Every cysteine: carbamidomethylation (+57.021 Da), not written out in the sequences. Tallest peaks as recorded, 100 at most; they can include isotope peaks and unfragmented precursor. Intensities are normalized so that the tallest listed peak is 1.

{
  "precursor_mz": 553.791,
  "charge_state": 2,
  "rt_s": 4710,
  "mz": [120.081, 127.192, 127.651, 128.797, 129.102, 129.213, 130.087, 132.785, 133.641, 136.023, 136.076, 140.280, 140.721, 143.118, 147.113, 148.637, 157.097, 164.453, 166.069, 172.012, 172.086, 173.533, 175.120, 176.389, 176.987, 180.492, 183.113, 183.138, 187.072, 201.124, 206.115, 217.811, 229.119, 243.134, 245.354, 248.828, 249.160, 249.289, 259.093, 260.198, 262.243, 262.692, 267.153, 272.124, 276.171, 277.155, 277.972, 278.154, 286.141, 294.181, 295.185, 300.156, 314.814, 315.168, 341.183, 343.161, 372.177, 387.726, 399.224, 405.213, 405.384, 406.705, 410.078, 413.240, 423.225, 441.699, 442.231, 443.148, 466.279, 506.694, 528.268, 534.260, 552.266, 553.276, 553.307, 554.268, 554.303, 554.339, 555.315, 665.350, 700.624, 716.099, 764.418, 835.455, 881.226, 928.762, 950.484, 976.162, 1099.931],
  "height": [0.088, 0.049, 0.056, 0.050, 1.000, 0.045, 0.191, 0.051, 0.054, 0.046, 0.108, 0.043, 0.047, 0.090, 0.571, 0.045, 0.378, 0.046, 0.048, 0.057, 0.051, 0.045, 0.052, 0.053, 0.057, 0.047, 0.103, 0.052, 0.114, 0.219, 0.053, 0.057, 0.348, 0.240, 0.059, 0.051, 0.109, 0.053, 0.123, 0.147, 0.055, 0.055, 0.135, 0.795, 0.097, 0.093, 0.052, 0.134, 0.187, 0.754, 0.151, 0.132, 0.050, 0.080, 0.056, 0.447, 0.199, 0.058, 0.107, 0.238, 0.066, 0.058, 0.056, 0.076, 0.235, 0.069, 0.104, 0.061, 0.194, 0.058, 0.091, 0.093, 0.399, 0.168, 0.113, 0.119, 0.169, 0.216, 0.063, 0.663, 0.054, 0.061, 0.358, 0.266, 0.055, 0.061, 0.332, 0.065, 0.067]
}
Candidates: {"[+43.0058]-LDAVLEEFK": "near certain, 99%"}
Modified residues: carbamylation on the N-terminus
Elemental formula: C50H79N11O17
Intensity explained: 60%
Protein match: Metal transporter CNNM3 (CNNM3, Q8NE01)
Protein's organism: Homo sapiens
Fragment ions: {"147.11": "y1", "294.18": "y2", "423.23": "y3", "665.35": "y5", "764.42": "y6", "835.46": "y7", "950.48": "y8", "157.10": "b1", "272.12": "b2", "343.16": "b3", "442.23": "b4", "130.09": "y1-NH3", "276.17": "y2-H2O", "277.16": "y2-NH3", "405.21": "y3-H2O", "534.26": "y4-H2O", "129.10": "a1", "315.17": "a3", "187.07": "int. DA", "243.13": "int. LE", "259.09": "int. EE", "286.14": "int. DAV", "372.18": "int. LEE", "399.22": "int. DAVL", "413.24": "int. AVLE", "120.08": "immonium F", "295.19": "y2 M+1"}

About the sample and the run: Species sampled: Homo sapiens. Recorded for this sample: clinical group: histologically normal; time: adult; material: CD4+ T cells; extract: basic reversed-phase peptide fractionation; method: basic reversed-phase fractionation, LTQ Orbitrap Elite; fraction: 10. Digested with trypsin. Ions fragmented via HCD.